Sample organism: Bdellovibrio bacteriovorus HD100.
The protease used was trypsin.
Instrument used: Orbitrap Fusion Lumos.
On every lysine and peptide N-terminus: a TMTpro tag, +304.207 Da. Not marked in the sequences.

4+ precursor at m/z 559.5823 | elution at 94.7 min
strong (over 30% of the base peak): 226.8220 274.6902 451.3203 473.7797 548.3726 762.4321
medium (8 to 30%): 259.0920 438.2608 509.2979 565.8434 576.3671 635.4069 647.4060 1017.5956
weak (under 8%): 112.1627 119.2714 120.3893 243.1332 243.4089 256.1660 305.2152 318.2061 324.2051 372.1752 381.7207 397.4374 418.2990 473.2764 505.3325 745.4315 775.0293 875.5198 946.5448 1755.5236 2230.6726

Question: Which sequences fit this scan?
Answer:
- LSAADLAALLEEVSPK (confidence 99%)

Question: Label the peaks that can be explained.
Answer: b5 762.43, y2 548.37, y1 451.32, y2++ 274.69, y3 635.41, b3 576.37, b4 647.41, int(EE) 259.09, b8 1017.60, b6 875.52, int(LE) 243.13, b1 418.30, b2 505.33, b7 946.54, int(LEE) 372.18, whole tag 305.22, int(LAA) 256.17, y3++ 318.21